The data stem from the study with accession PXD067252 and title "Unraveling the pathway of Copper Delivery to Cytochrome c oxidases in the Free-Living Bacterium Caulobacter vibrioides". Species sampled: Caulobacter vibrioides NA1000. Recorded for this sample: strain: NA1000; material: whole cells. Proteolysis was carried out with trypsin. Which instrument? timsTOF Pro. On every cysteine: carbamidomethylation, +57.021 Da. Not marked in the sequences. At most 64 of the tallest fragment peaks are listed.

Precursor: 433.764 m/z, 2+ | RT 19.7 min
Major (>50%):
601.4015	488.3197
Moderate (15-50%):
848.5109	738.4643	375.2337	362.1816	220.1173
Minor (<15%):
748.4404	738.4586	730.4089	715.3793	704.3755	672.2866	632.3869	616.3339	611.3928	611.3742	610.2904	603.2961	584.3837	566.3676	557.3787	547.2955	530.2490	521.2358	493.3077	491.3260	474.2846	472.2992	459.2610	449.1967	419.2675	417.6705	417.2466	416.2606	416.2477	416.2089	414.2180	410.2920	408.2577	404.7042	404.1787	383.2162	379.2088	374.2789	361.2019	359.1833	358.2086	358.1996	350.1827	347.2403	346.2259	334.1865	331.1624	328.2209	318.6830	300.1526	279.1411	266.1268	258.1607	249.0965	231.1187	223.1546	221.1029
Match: QHLITVR
Conf.: 0.99
Elemental formula: C38H67N13O10 | Calculated monoisotopic mass: 865.5134 Da | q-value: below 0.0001 | Species: Caulobacter vibrioides | Residues the ladder does not order: T5-R7
Ion assignments:
y(3): 375.2337
y(4): 488.3197
y(5): 601.4015
y(6): 738.4643
b(2): 266.1268
b(3): 379.2088
y(3)-NH3: 358.2086
y(5)-NH3: 584.3837
b(2)-NH3: 249.0965
b(3)-H2O: 361.2019
b(3)-NH3: 362.1816
b(4)-H2O: 474.2846
LIT internal: 328.2209